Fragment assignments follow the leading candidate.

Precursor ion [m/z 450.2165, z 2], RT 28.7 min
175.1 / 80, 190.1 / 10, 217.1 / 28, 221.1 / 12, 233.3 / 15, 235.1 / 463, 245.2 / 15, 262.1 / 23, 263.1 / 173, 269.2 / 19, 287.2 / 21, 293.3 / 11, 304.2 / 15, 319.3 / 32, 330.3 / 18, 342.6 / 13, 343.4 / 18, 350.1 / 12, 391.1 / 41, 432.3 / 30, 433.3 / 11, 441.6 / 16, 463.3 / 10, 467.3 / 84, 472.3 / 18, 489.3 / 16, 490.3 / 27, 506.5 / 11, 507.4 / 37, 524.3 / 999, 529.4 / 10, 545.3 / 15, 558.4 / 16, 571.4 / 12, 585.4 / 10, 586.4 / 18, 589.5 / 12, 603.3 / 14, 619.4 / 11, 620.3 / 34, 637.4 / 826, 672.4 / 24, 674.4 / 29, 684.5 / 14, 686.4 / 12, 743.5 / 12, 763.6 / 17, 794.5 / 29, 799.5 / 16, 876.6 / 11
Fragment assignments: y(1) at 175.1, y(3) at 467.3, y(4) at 524.3, y(5) at 637.4, y(5)²⁺ at 319.3, b(2) at 263.1, y(2)-NH3 at 287.2, y(4)-NH3 at 507.4, y(5)-NH3 at 620.3, a(2) at 235.1
Candidates, best first: {"DFIGYER": "99%"}
Modifications: none
Calculated mass: 898.4185 Da
Precursor mass error: -0.0 ppm
Explained intensity: 80%
Backbone bonds with an ion: 4 of 6
Neutral mass: 898.418 Da
Order not fixed by the main ion series: D1-F2, Y5-E6

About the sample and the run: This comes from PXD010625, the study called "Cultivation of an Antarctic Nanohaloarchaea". Sample conditions: run type: fraction series; organism: Candidatus Nanohaloarchaeum antarcticus with Halorubrum lacusprofundi (enrichment co-culture); material: cells (whole cell protein extract); extract: SDS-PAGE gel slice, in-gel trypsin digest; fraction: gel slice 175-315 kDa. The peptides come from proteins digested with trypsin. The mass spectrometer was Orbitrap Fusion Lumos. MS2 resolution: low (0.5 m/z tolerance).